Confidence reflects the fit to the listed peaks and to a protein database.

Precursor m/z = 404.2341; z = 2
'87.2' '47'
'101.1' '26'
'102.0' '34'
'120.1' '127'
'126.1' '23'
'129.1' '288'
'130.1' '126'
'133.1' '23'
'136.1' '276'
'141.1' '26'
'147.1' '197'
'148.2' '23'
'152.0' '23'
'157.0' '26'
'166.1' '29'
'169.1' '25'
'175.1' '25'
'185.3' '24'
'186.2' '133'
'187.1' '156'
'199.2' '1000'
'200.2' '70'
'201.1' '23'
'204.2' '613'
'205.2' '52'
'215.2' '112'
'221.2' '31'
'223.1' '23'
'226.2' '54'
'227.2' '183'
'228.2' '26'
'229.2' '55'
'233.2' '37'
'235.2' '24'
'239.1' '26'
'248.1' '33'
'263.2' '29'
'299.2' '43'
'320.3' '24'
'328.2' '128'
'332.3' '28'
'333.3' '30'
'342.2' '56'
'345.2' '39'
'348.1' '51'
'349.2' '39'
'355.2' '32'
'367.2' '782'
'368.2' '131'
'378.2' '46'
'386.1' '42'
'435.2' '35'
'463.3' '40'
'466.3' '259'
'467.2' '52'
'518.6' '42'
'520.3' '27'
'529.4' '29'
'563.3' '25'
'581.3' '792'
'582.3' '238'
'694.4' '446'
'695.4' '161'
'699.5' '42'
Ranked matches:
1. LLDVYGK - 0.99
Mods: none
Elemental formula: C38H62N8O11
Theoretical neutral mass: 806.4538 Da
Share of listed intensity explained: 75%
Bonds covered: 6 of 6
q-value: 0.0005
From protein: S-layer domain protein (Ccel_1376, B8I1D2)
Residues: 481-487
Protein's organism: Ruminiclostridium cellulolyticum
What each peak is:
'87.2' '47' "?"
'101.1' '26' "?"
'102.0' '34' "?"
'120.1' '127' "?"
'126.1' '23' "?"
'129.1' '288' "y1-18"
'130.1' '126' "?"
'133.1' '23' "?"
'136.1' '276' "immonium Y"
'141.1' '26' "?"
'147.1' '197' "y1"
'148.2' '23' "?"
'152.0' '23' "?"
'157.0' '26' "?"
'166.1' '29' "?"
'169.1' '25' "?"
'175.1' '25' "?"
'185.3' '24' "?"
'186.2' '133' "y2-18"
'187.1' '156' "y2-17"
'199.2' '1000' "a2"
'200.2' '70' "?"
'201.1' '23' "?"
'204.2' '613' "y2"
'205.2' '52' "?"
'215.2' '112' "?"
'221.2' '31' "?"
'223.1' '23' "?"
'226.2' '54' "?"
'227.2' '183' "b2"
'228.2' '26' "?"
'229.2' '55' "?"
'233.2' '37' "?"
'235.2' '24' "?"
'239.1' '26' "?"
'248.1' '33' "?"
'263.2' '29' "?"
'299.2' '43' "?"
'320.3' '24' "?"
'328.2' '128' "?"
'332.3' '28' "?"
'333.3' '30' "?"
'342.2' '56' "b3"
'345.2' '39' "?"
'348.1' '51' "?"
'349.2' '39' "?"
'355.2' '32' "?"
'367.2' '782' "y3"
'368.2' '131' "y3 isotope"
'378.2' '46' "?"
'386.1' '42' "?"
'435.2' '35' "?"
'463.3' '40' "?"
'466.3' '259' "y4"
'467.2' '52' "y4 isotope"
'518.6' '42' "?"
'520.3' '27' "?"
'529.4' '29' "?"
'563.3' '25' "?"
'581.3' '792' "y5"
'582.3' '238' "y5 isotope"
'694.4' '446' "y6"
'695.4' '161' "y6 isotope"
'699.5' '42' "?"

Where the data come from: Experimental condition: organism: Ruminiclostridium cellulolyticum + Desulfovibrio vulgaris + Methanospirillum hungatei + Methanosaeta concilii; strain: H10 + Hildenborough + JF-1 + GP6; material: cells (quad-culture cell pellet); medium: modified VM medium with 10 g/L cellulose. The enzyme used for digestion was trypsin. Data were collected with HCD fragmentation on LTQ Orbitrap Elite. Low-resolution MS/MS; allow 0.5 m/z on fragment masses.